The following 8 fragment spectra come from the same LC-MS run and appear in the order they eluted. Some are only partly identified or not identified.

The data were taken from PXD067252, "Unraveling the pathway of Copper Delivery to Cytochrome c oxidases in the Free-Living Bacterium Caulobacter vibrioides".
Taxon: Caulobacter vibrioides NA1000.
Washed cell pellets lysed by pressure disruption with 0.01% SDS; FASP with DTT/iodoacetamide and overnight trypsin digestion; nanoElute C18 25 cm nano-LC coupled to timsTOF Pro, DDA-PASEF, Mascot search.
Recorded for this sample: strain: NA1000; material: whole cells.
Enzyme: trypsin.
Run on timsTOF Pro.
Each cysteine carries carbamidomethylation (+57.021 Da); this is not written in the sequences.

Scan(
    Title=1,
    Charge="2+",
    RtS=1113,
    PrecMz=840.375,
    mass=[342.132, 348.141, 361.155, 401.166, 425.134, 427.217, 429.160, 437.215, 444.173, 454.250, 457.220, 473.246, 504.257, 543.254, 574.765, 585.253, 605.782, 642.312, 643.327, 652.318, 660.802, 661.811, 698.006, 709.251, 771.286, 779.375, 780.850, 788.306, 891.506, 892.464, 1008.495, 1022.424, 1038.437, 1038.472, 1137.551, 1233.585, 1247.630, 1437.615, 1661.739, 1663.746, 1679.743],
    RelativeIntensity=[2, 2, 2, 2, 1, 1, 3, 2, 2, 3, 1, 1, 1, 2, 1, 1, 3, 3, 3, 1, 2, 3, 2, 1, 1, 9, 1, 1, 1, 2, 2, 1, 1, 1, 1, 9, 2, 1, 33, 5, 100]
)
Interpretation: EETSPEDIHGMHAAR 0.90
Modified residues: none
Elemental formula: C68H106N22O26S
Calculated mass: 1678.7369 Da
Protein: Pyruvate, phosphate dikinase (CCNA_01538, A0A0H3C7L8)
Protein positions: 449-463
Precursor neutral mass: 1678.735 Da
Stretches of unproven order: E1-T3, P5-D7, G10-M11, H12-R15
Peaks accounted for: 454.250: y4; 642.312: y6; 779.375: y7; 892.464: y8; 1233.585: y11; 660.802: y12^2+; 788.306: b7; 1038.437: b9; 342.132: b3-H2O; 429.160: b4-H2O; 1679.743: p

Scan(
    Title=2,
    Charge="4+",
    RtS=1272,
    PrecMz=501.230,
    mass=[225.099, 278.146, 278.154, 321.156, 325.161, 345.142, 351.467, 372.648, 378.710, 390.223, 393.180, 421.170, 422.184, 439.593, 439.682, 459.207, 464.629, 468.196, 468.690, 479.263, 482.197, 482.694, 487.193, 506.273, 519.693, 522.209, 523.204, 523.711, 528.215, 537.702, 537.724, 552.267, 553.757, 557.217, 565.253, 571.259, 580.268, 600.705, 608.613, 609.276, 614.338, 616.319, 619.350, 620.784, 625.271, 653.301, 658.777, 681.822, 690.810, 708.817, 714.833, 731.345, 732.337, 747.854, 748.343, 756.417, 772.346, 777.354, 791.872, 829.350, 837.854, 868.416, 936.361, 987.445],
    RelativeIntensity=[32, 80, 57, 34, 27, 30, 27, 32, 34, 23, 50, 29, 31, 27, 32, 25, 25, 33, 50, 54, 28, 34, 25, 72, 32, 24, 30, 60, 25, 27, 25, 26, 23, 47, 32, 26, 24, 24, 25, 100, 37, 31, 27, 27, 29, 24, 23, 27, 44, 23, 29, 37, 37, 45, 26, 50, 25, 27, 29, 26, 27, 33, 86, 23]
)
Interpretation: YEQSPDHHHDHLIDMK 0.90
Modified residues: none
Elemental formula: C86H124N26O28S
Calculated mass: 2000.8799 Da
Protein: Ferric uptake regulation protein (fur, A0A0H3C2M1)
Protein positions: 79-94
Precursor neutral mass: 2000.891 Da
Stretches of unproven order: Y1-Q3, P5-D10, M15-K16
Peaks accounted for: 278.154: y2; 393.180: y3; 506.273: y4; 619.350: y5; 756.417: y6; 378.710: y6^2+; 747.854: y12^2+; 421.170: b3; 690.810: y11-NH3^2+

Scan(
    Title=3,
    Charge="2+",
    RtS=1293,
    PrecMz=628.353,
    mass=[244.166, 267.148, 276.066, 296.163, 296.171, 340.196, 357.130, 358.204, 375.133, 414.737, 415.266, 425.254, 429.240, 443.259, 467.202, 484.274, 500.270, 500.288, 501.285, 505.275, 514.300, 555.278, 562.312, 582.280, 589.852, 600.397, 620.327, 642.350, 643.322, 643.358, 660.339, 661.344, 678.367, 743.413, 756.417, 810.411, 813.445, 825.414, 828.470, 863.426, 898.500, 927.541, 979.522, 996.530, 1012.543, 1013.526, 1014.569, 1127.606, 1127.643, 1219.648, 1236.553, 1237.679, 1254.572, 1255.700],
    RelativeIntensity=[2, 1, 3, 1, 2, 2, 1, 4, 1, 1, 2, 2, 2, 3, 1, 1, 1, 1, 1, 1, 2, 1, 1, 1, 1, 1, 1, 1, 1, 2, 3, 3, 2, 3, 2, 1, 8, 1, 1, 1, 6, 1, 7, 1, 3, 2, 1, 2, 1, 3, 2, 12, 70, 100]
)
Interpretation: KGGSIALEAANPK 0.90
Modified residues: none
Elemental formula: C54H94N16O18
Calculated mass: 1254.6932 Da
Protein: LexA repressor (lexA, Q9A724)
Protein positions: 197-209
Precursor neutral mass: 1254.691 Da
Stretches of unproven order: G2-I5, L7-E8, P12-K13
Peaks accounted for: 244.166: y2; 358.204: y3; 429.240: y4; 500.288: y5; 813.445: y8; 1127.606: y12; 443.259: b5; 514.300: b6; 756.417: b8; 898.500: b10; 1012.543: b11; 340.196: y3-H2O; 996.530: y10-NH3; 425.254: b5-H2O; 415.266: a5; 1255.700: p

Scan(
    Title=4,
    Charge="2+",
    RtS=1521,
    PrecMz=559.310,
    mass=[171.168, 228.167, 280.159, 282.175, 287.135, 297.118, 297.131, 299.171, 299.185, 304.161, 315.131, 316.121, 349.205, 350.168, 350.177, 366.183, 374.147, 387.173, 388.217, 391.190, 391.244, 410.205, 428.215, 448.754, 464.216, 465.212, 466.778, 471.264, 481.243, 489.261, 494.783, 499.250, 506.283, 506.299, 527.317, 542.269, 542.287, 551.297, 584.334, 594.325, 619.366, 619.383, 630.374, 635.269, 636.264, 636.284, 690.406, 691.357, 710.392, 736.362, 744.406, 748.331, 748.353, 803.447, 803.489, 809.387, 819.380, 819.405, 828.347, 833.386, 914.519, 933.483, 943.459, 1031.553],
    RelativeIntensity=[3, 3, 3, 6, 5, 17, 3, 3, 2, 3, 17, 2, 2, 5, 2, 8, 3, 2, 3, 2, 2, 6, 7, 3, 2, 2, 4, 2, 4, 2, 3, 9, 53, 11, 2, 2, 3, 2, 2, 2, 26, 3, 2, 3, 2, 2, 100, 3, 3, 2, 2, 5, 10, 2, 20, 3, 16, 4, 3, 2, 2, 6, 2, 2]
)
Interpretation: EGQIAIPHPR 0.99
Modified residues: none
Elemental formula: C49H80N16O14
Calculated mass: 1116.6040 Da
Protein: Pentapeptide repeat protein (CCNA_02342, A0A0H3CBU5)
Protein positions: 122-131
Precursor neutral mass: 1116.605 Da
Stretches of unproven order: G2-Q3, P7-R10
Peaks accounted for: 506.283: y4; 619.366: y5; 690.406: y6; 803.489: y7; 494.783: y9^2+; 315.131: b3; 428.215: b4; 499.250: b5; 489.261: y4-NH3; 914.519: y8-NH3; 297.118: b3-H2O; 410.205: b4-H2O; 481.243: b5-H2O; 594.325: b6-H2O; 287.135: a3; 299.171: int GQI

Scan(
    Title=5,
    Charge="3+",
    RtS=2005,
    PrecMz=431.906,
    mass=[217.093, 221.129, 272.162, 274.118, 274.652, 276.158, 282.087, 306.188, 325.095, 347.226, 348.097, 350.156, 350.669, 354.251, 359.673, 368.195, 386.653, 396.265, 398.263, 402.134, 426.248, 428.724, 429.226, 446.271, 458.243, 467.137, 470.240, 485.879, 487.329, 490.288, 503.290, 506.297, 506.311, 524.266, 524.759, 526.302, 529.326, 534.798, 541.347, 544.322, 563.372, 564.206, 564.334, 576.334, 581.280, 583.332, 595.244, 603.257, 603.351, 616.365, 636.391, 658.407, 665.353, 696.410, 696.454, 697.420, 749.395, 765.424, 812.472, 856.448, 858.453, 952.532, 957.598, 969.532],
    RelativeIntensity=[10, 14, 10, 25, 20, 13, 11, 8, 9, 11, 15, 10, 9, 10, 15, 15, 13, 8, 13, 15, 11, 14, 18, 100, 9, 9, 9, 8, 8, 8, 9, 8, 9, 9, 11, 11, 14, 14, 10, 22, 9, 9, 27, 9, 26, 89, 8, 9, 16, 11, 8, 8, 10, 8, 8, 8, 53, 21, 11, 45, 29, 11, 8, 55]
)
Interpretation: GAPVICIHGLTR 0.99
Modified residues: only the fixed ones
Elemental formula: C56H96N18O15S
Calculated mass: 1292.7023 Da
Protein: 2-hydroxy-6-oxo-6-phenylhexa-2,4-dienoate hydrolase (CCNA_03749, A0A0H3CDX7)
Protein positions: 30-41
Precursor neutral mass: 1292.696 Da
Stretches of unproven order: G1-P3, G9-R12
Peaks accounted for: 446.271: y4; 583.332: y5; 696.410: y6; 856.448: y7; 428.724: y7^2+; 969.532: y8; 534.798: y9^2+; 272.162: int GLT; 470.240: int PVIC; 524.266: int ICIH

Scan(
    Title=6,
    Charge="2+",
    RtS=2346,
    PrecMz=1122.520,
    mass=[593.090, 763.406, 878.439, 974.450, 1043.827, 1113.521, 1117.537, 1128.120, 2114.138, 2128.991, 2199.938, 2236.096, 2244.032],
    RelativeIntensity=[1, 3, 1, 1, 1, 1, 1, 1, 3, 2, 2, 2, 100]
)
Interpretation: DGFWIRPSEYDDGGYPITR 0.60 or anything else 0.40
Precursor neutral mass: 2243.025 Da
Peaks accounted for: 763.406: y7; 878.439: y8; 2128.991: y18; 1113.521: p-H2O^2+; 2244.032: p

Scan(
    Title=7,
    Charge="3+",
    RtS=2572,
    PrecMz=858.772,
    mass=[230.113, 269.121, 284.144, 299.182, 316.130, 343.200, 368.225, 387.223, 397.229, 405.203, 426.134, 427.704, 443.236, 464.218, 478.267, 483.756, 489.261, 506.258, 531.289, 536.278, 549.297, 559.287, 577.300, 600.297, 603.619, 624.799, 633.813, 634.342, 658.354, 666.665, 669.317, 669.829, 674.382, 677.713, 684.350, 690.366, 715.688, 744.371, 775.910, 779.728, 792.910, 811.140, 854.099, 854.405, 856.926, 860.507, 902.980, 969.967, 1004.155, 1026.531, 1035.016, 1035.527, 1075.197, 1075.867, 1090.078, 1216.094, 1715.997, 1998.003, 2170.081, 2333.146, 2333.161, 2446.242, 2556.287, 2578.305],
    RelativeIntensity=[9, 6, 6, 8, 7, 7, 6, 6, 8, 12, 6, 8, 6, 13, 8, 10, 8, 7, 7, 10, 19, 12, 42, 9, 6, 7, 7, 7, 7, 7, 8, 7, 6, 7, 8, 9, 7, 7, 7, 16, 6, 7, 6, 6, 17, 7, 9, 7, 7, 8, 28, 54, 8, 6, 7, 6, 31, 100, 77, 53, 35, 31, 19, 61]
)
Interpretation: GAIYTAPTNHVLHEAHEVAMWVK 0.90
Modified residues: none
Elemental formula: C117H176N32O32S
Calculated mass: 2573.2849 Da
Protein: NADH-quinone oxidoreductase chain L (nuoL, A0A0H3C8S0)
Protein positions: 539-561
Precursor neutral mass: 2573.294 Da
Stretches of unproven order: G1-A2, P7-H13, E14-H16, E17-V18, A19-K23
Peaks accounted for: 634.342: y5; 600.297: y10^2+; 1998.003: y17; 1035.016: y18^2+; 2170.081: y19; 2333.146: y20; 2446.242: y21; 506.258: b5; 577.300: b6; 856.926: b16^2+; 559.287: b6-H2O; 744.371: b14-NH3^2+; 478.267: a5; 1035.527: y18^2+ iso1

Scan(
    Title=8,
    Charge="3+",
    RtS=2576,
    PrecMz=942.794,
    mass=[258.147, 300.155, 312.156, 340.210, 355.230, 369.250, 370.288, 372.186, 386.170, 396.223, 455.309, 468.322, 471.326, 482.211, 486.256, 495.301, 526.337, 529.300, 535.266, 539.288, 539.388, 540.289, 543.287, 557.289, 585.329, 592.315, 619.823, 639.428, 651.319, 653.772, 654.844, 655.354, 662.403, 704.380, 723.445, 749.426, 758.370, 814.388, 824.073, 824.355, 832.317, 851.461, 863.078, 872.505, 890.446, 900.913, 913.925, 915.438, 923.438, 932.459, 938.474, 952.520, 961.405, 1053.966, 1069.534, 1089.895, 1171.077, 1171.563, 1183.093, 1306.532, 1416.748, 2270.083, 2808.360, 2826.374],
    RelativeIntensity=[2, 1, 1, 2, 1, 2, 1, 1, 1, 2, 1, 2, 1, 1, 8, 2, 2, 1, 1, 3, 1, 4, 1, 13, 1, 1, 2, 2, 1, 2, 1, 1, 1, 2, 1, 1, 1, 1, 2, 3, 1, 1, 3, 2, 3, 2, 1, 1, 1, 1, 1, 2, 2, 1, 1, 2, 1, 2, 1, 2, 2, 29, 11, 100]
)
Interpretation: ELDKAPLGQVADAVIVDMHCEATSEK 0.90
Modified residues: only the fixed ones
Elemental formula: C119H196N32O43S2
Calculated mass: 2825.3575 Da
Protein: Metallophosphatase domain protein (CCNA_03353, A0A0H3CEN8)
Protein positions: 141-166
Precursor neutral mass: 2825.360 Da
Stretches of unproven order: E1-K4, P6-Q9, V10-A13, V16-M18, C20-E21, A22-K26
Peaks accounted for: 535.266: y5; 824.355: y7; 961.405: y8; 1306.532: y11; 653.772: y11^2+; 2270.083: y21; 1171.077: y22^2+; 486.256: b4; 557.289: b5; 952.520: b9; 654.844: b13^2+; 704.380: b14^2+; 258.147: y2-H2O; 539.288: b5-H2O; 749.426: b7-H2O; 529.300: a5; 2826.374: p; 396.223: int PLGQ